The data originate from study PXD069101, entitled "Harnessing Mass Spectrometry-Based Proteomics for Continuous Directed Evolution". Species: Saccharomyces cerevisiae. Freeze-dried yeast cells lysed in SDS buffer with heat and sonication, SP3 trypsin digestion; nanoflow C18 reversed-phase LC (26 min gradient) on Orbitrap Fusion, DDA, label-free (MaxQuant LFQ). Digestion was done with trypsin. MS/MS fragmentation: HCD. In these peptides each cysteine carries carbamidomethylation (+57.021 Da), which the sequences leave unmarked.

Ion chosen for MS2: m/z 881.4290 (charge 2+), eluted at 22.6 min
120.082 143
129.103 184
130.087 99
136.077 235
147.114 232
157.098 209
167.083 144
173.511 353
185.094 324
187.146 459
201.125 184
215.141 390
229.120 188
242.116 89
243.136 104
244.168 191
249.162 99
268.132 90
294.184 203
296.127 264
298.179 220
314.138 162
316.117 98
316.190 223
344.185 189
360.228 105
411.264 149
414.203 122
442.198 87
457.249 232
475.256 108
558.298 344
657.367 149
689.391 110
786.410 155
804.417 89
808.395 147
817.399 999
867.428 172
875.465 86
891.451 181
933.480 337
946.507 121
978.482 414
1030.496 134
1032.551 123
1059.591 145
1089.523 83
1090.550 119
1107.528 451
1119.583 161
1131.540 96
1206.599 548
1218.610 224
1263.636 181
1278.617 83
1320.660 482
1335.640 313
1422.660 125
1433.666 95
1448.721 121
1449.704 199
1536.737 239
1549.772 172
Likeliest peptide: GAPSEGGSSVFEVTYFK, near certain
Modifications: none; Calculated monoisotopic mass: 1760.8257 Da; Precursor error: +10.0 ppm; Backbone bonds with an ion: 14 of 16; Protein: Aspartate--tRNA ligase, cytoplasmic (DPS1, P04802); Position in protein: 277-293; Protein's organism: Saccharomyces cerevisiae; Specificity: one end was not made by the enzyme; Order not shown by the fragments: G1-A2, G7-S8
Annotation: y15(2+) at 817.40, y12 at 1320.66, y4 at 558.30, y7 at 933.48, int. PSE-18 at 296.13, y14 at 1536.74, Y immonium at 136.08, y3 at 457.25, y1 at 147.11, y2 at 294.18, y13 at 1449.70, y1-18 at 129.10, y11 at 1263.64, int. PSE at 314.14, y9 at 1119.58, y6 at 786.41, y5 at 657.37, y15-18(2+) at 808.40, F immonium at 120.08, y8 at 1032.55, a5 at 414.20, int. VFEV at 475.26, y1-17 at 130.09, b5 at 442.20